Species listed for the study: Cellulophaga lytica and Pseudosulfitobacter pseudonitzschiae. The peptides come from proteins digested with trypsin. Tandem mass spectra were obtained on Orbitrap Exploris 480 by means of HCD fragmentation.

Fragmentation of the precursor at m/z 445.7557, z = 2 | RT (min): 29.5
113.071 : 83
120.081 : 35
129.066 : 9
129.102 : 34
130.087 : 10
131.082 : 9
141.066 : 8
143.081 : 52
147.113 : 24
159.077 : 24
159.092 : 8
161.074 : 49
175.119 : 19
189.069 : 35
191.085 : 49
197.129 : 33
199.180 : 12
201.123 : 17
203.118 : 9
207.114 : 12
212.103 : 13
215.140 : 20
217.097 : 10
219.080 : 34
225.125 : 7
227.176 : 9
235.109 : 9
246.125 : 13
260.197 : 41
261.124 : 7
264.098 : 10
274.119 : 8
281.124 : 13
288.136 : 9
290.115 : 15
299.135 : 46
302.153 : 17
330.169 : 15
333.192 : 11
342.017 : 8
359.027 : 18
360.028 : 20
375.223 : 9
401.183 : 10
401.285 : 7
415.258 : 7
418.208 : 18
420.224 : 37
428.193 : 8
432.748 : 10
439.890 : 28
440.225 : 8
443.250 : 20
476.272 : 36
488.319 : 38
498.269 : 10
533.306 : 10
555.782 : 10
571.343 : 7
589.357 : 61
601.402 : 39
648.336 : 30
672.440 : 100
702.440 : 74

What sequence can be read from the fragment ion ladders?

Charge 2+ and m/z 445.7557 put the neutral mass of the precursor at 889.497 Da.

From a start of water plus a proton (19.018), the y ions read from the C-terminal end:
y1 147.113: +128.095 = K
y2 260.197: +113.084 = L/I
y3 375.223: +115.026 = D
y4 476.272: +101.049 = T
y5 589.357: +113.085 = L/I
y6 702.440: +113.083 = L/I
Step from the last y ion to MH+: 188.06 = possibly G + M, or S + T

b series, N-terminal residue first, counted from a proton (1.007):
b2 189.069: +188.062 = possibly G + M, or S + T
b3 302.153: +113.084 = L/I

Together the steps give (188.062 Da)LLTDLK, with each open stretch written as its mass. L = Leu or Ile.

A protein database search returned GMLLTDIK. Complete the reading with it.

The gap of 188.062 is GM, calculated 188.062.
The whole peptide comes to 889.494 Da, against 889.497 measured.

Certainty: very strong
Marked peaks: 147.11 -> y1 +K, 260.20 -> y2 +I, 375.22 -> y3 +D, 476.27 -> y4 +T, 589.36 -> y5 +L, 702.44 -> y6 +L, 189.07 -> b2 +GM, 302.15 -> b3 +L, 129.10 -> y1-H2O, 130.09 -> y1-NH3, 571.34 -> y5-H2O, 161.07 -> a2, 330.17 -> LTD internal, 443.25 -> LLTD internal